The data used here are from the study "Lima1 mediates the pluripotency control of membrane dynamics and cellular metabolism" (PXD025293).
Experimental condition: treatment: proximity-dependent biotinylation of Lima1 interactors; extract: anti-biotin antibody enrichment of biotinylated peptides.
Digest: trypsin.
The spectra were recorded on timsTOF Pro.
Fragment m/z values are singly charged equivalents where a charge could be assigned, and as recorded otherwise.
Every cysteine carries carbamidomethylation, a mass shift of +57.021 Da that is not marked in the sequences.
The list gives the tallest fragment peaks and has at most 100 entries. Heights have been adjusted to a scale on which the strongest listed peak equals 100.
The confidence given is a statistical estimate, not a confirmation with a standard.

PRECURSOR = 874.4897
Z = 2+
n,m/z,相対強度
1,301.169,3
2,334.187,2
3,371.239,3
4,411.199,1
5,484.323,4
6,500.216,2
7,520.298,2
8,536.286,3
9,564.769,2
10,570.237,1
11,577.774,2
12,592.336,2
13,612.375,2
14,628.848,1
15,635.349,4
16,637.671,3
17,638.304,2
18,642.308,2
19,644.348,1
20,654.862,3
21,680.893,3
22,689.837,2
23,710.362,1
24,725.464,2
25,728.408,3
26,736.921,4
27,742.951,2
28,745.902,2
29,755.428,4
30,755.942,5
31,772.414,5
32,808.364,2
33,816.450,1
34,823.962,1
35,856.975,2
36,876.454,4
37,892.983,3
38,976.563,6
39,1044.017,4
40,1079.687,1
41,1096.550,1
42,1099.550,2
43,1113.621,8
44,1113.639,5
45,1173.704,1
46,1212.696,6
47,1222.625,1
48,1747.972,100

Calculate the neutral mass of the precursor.
First m/z − 1.00728, then × 2: 1746.965 Da.

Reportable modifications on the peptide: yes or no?
Negative.

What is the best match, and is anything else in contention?
FQLFVHGGHLQPVLR (firm)

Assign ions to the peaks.
1747.972,parent
1113.621,y10
1212.696,y11
976.563,y9
772.414,b6
484.323,y4
736.921,y13^2
635.349,b5
728.408,y13-NH3^2
536.286,b4
725.464,y6
612.375,y5

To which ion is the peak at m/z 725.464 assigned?
The ion y6 gives the peak at m/z 725.464; it corresponds to the last 6 residues (LQPVLR), charge 1+.

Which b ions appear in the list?
b4, b5 and b6.

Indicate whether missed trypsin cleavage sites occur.
Missed cleavages: none.

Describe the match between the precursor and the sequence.
The theoretical value, m/z 874.4914, yields a relative error of -1.9 ppm.